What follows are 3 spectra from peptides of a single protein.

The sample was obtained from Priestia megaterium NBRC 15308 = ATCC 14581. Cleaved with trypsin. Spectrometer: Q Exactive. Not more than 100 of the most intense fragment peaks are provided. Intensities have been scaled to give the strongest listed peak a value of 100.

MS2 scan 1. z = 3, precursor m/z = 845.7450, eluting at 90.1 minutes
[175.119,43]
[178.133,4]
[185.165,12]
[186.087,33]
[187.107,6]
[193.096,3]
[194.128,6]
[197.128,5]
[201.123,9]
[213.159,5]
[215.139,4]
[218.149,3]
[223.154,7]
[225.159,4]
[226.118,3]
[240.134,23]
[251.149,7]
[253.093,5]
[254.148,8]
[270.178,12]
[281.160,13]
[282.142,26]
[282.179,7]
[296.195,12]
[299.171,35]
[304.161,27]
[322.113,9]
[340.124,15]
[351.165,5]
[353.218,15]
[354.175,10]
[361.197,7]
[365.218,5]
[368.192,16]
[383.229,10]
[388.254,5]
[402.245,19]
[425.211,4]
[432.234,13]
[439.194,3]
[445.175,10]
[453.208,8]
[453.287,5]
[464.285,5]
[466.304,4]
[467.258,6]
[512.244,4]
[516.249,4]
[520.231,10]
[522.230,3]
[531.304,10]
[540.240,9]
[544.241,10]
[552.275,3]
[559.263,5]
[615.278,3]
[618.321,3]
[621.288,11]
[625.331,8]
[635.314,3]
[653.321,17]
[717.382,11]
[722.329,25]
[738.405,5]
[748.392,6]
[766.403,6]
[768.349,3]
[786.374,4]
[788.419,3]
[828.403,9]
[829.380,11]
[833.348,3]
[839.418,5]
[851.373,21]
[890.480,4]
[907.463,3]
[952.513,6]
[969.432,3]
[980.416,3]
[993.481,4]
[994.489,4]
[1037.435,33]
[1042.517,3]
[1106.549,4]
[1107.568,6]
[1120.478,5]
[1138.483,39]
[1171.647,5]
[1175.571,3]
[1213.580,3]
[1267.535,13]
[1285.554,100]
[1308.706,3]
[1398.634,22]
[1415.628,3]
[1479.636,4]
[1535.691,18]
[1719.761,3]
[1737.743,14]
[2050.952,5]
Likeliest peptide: NALSVLTVSDHIFTGEETTSEER
Posterior probability: 99%
Peak identities: 175.119 y_1, 304.161 y_2, 520.231 y_4, 621.288 y_5, 722.329 y_6, 851.373 y_7, 980.416 y_8, 1037.435 y_9, 1138.483 y_10, 1285.554 y_11, 1398.634 y_12, 1535.691 y_13, 768.349 y_13++, 1737.743 y_15, 969.432 y_17++, 2050.952 y_18, 1175.571 y_21++, 186.087 b_2, 299.171 b_3, 1120.478 y_10-H2O, 1267.535 y_11-H2O, 281.160 b_3-H2O, 282.142 b_3-NH3, 368.192 b_4-H2O, 467.258 b_5-H2O, 185.165 int. VL-CO, 187.107 int. SV, 197.128 int. LT-H2O, 201.123 int. LS, 213.159 int. VL, 215.139 int. LT, 223.154 int. HI-CO, 251.149 int. HI, 253.093 int. DH, 322.113 int. SDH-H2O, 340.124 int. SDH, 439.194 int. VSDH, 453.208 int. SDHI

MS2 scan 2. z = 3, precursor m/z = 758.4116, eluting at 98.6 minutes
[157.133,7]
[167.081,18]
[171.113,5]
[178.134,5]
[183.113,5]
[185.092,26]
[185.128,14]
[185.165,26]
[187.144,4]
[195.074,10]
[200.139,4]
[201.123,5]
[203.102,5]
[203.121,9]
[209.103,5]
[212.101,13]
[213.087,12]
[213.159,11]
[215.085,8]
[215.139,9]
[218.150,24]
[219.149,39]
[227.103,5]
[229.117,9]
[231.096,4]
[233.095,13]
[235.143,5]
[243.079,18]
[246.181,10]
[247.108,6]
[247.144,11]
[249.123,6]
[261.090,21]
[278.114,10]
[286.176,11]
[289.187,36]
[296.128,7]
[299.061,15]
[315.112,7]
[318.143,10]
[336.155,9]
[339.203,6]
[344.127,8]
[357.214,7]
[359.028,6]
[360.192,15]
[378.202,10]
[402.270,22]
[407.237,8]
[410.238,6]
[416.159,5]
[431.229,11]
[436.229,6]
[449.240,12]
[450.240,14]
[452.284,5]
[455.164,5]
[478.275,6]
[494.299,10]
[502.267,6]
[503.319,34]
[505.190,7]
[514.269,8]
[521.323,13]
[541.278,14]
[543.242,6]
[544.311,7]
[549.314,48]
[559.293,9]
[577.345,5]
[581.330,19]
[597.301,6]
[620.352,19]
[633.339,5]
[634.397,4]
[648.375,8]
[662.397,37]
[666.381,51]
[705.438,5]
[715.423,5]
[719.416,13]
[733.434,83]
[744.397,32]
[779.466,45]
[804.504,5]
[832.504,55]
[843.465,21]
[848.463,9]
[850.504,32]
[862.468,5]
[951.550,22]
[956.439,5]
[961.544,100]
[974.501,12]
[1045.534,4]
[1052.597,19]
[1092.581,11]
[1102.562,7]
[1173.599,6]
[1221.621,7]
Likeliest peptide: LAAHGVLAVEMETTALYTLAAK
Posterior probability: 99%
Peak identities: 218.150 y_2, 289.187 y_3, 402.270 y_4, 503.319 y_5, 666.381 y_6, 779.466 y_7, 850.504 y_8, 951.550 y_9, 1052.597 y_10, 185.128 b_2, 450.240 b_5, 549.314 b_6, 662.397 b_7, 733.434 b_8, 832.504 b_9, 961.544 b_10, 1092.581 b_11, 1221.621 b_12, 200.139 y_2-H2O, 201.123 y_2-NH3, 648.375 y_6-H2O, 715.423 b_8-H2O, 157.133 a_2, 705.438 a_8, 804.504 a_9, 171.113 int. AV, 185.092 int. TT-H2O, 187.144 int. TL-CO, 203.102 int. TT, 209.103 int. AH, 213.087 int. ET-H2O, 215.139 int. TL, 229.117 int. VE, 231.096 int. ET, 233.095 int. EM-CO, 243.079 int. EM-H2O, 261.090 int. EM, 286.176 int. TAL, 357.214 int. TLAA, 360.192 int. LYT-H2O, 378.202 int. LYT, 407.237 int. HGVL, 449.240 int. TALY
Likely co-fragmented peptide: IVGGMTPNCTEAGAMVYSTFVK/3 at m/z 759.36, with 213.159 b_2, 246.181 y_2, 494.299 y_4, 559.293 b_6, 581.330 y_5, 744.397 y_6, 843.465 y_7, 974.501 y_8, 1045.534 y_9, 1102.562 y_10, 1173.599 y_11

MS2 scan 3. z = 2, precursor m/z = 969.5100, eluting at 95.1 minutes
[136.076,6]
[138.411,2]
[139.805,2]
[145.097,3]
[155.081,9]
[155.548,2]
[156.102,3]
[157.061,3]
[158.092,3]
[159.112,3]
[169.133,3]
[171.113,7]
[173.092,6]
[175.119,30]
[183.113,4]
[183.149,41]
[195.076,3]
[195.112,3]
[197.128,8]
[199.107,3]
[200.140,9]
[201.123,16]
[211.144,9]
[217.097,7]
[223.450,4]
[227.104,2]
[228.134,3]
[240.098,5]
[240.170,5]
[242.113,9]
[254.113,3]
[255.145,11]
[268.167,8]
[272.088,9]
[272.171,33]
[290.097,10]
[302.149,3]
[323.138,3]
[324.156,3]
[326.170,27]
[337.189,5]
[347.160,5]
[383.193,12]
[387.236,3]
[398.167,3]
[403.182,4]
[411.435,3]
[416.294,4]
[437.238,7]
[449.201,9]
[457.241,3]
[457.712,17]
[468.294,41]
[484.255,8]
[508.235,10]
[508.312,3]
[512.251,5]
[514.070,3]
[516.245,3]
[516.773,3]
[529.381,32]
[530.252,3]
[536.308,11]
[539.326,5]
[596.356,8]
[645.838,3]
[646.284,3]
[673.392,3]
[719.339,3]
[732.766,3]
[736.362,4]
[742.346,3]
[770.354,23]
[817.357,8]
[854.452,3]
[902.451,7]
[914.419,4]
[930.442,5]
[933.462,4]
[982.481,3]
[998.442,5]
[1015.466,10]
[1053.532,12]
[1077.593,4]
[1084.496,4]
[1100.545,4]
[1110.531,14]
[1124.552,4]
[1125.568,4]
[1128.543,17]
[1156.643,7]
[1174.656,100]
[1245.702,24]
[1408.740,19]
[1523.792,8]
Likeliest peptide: FGPIDYAPTANFDLLKR
Posterior probability: 99%
Peak identities: 175.119 y_1, 416.294 y_3, 529.381 y_4, 1077.593 y_9, 1174.656 y_10, 1245.702 y_11, 1408.740 y_12, 1523.792 y_13, 302.149 b_3, 530.252 b_5, 158.092 y_1-NH3, 1156.643 y_10-H2O, 512.251 b_5-H2O, 268.167 int. GPI, 326.170 int. PID, 383.193 int. GPID, 646.284 int. PTANFD, 136.076 imm. Y

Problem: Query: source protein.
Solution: Purine nucleoside phosphorylase DeoD-type (deoD, A0A0B6AX33).

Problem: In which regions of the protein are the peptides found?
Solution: FGPIDYAPTANFDLLKR (120-136), LAAHGVLAVEMETTALYTLAAK (169-190), NALSVLTVSDHIFTGEETTSEER (194-216).

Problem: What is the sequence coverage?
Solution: 62 of 234 residues covered (26%).